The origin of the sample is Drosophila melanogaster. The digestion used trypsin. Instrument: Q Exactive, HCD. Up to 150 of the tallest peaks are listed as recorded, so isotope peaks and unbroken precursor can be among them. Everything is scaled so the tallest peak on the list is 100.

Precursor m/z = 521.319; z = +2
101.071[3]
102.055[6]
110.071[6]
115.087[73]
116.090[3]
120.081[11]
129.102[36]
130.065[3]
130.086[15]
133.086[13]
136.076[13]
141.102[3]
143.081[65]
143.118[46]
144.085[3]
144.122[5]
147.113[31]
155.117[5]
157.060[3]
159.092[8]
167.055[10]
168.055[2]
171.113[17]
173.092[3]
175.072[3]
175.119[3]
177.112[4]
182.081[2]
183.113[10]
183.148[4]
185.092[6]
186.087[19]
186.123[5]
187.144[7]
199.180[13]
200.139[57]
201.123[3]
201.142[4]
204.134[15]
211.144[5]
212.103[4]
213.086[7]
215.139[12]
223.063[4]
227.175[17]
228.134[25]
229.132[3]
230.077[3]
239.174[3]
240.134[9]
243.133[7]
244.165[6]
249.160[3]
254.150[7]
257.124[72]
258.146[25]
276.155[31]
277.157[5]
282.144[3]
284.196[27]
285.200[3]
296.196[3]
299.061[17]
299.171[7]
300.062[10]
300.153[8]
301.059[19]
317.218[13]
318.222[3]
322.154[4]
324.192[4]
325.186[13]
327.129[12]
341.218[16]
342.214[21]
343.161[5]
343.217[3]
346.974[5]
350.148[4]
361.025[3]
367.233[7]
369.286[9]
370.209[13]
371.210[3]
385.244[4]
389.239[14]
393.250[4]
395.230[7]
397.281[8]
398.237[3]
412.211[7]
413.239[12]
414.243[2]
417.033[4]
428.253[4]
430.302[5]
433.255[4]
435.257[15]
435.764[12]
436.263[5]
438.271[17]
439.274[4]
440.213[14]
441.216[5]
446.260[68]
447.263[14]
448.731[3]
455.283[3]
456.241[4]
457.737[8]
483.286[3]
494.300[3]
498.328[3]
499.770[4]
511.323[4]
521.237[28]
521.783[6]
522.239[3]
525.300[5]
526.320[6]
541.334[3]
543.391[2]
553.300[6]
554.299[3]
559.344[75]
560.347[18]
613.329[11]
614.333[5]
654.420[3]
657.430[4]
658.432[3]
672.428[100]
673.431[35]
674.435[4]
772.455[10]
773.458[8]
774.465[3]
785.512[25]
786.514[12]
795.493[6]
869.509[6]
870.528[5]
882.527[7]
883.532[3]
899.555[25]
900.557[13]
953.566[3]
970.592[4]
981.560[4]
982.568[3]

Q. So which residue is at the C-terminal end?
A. Lysine, written K.

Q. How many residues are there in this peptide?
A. Length: 10 residues.

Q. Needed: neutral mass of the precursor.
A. 1040.623 Da, from (m/z − 1.00728) × 2.

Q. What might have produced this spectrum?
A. AANILLGLEK
Confidence: 99%

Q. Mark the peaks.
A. 102.055: immonium E, 115.087: a2, 116.090: a2 13C, 129.102: y1-H2O, 130.086: y1-NH3, 143.081: b2, 143.118: internal LG-CO, 144.085: b2 13C, 144.122: internal LG-CO 13C, 147.113: y1, 171.113: internal LG, 186.087: internal AN, 199.180: internal IL-CO, 200.139: internal NI-CO, 201.142: internal NI-CO 13C, 215.139: internal LE-CO, 227.175: internal IL, 228.134: internal NI, 229.132: a3, 243.133: internal LE, 257.124: b3, 258.146: y2-H2O, 276.155: y2, 277.157: y2 13C, 282.144: internal GLE-H2O, 284.196: internal LLG, 285.200: internal LLG 13C, 299.171: internal ANI, 300.153: internal GLE, 341.218: internal NIL, 342.214: a4, 343.217: a4 13C, 370.209: b4, 371.210: b4 13C, 389.239: y3, 397.281: internal ILLG, 413.239: internal LGLE, 414.243: internal LGLE 13C, 428.253: y4-H2O, 446.260: y4, 447.263: y4 13C, 541.334: y5-H2O, 559.344: y5, 560.347: y5 13C, 654.420: y6-H2O, 672.428: y6, 673.431: y6 13C, 674.435: y6 13C2, 785.512: y7, 786.514: y7 13C, 882.527: y8-NH3, 883.532: y8-NH3 13C, 899.555: y8, 900.557: y8 13C, 953.566: y9-NH3, 970.592: y9

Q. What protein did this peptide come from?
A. Nucleosomal histone kinase 1 (ball, Q7KRY6), residues 186 to 195.